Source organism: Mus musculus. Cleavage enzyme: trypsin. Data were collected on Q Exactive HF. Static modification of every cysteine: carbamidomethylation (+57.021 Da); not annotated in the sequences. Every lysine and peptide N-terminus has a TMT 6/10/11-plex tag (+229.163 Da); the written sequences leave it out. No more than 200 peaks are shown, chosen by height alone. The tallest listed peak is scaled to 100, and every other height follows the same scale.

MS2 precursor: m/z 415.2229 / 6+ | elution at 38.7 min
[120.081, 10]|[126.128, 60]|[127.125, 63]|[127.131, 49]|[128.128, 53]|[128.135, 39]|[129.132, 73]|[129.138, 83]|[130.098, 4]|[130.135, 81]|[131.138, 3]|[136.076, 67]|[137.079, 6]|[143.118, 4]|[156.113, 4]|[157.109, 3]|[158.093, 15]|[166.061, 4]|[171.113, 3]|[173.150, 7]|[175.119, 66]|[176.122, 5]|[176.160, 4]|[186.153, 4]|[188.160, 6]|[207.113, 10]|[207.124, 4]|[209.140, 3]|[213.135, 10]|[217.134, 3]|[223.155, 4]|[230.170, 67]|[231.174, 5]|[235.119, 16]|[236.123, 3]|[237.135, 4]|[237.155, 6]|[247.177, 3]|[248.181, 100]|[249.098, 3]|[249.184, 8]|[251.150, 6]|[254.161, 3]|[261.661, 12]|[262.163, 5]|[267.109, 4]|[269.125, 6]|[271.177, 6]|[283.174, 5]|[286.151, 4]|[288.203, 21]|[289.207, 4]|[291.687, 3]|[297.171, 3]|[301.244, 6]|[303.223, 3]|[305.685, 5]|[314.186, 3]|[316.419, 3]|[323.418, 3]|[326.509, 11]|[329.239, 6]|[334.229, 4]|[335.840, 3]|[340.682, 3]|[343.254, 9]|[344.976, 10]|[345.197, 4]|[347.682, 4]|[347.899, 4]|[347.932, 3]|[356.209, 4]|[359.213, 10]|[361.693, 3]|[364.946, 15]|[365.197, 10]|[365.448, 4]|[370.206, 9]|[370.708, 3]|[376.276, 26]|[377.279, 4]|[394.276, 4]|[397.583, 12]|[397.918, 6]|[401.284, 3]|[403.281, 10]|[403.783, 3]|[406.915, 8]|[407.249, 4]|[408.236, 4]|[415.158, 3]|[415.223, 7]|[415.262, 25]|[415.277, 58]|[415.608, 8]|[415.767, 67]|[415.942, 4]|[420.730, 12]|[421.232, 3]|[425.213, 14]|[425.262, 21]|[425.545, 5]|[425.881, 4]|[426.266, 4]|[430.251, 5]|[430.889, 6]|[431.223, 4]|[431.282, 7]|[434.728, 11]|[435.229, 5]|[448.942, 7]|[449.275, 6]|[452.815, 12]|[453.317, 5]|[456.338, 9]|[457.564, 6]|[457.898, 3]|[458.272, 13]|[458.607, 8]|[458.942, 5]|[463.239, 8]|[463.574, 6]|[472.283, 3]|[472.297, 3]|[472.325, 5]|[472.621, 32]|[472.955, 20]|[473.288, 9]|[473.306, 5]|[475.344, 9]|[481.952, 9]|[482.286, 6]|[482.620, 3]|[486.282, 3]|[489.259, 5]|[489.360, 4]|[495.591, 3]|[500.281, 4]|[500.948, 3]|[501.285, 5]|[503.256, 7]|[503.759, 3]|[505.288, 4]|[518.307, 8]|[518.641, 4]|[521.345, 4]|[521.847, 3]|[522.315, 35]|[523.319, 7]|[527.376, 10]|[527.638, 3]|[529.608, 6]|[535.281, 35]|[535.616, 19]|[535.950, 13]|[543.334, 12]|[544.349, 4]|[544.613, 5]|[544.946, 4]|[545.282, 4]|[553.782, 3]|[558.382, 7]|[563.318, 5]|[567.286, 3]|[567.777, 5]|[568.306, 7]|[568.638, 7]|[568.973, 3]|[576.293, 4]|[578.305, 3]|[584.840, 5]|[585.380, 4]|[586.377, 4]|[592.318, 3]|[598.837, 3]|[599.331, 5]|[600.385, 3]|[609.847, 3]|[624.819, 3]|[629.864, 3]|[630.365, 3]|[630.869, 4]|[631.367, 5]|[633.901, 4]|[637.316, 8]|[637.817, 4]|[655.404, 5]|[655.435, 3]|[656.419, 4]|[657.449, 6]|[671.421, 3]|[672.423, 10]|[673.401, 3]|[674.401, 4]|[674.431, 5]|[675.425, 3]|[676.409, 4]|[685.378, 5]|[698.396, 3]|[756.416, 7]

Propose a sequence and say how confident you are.
SRHEEHERPPFVAYPHLR (99%)

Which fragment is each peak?
120.081 → F immonium
126.128 → reporter
127.125 → reporter
127.131 → reporter
128.128 → reporter
128.135 → reporter
129.132 → reporter
129.138 → reporter
130.135 → reporter
131.138 → reporter
136.076 → Y immonium
137.079 → Y immonium isotope
157.109 → y1-18
158.093 → y1-17
175.119 → y1
176.122 → y1 isotope
213.135 → y3^2+
230.170 → tag ion
231.174 → tag ion isotope
237.155 → b2^2+
261.661 → y4^2+
262.163 → y4^2+ isotope
271.177 → y2-17
288.203 → y2
289.207 → y2 isotope
297.171 → b3-17^2+
305.685 → b3^2+
335.840 → b6^3+
361.693 → b4-17^2+
370.206 → b4^2+
370.708 → b4^2+ isotope
407.249 → y3-18
408.236 → y3-17
415.223 → parent^6+
425.262 → y3
426.266 → y3 isotope
430.889 → b8^3+
431.223 → b8^3+ isotope
434.728 → b5^2+
435.229 → b5^2+ isotope
463.239 → b9^3+
463.574 → b9^3+ isotope
473.306 → b2
495.591 → b10^3+
503.256 → b6^2+
503.759 → b6^2+ isotope
505.288 → y4-17
522.315 → y4
523.319 → y4 isotope
544.613 → b11^3+
544.946 → b11^3+ isotope
545.282 → b11^3+ 2nd isotope
567.777 → b7^2+
598.837 → y10^2+
637.316 → b8-17^2+
637.817 → b8-17^2+ isotope
685.378 → y5
756.416 → y6

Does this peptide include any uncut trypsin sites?
The missed-cleavage count is 1, with no cut after R2.

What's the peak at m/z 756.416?
The peak at m/z 756.416 comes from y6, that is, the last 6 residues (AYPHLR), charge 1+.

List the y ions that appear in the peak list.
y1, y2, y3, y4, y5, y6 and y10.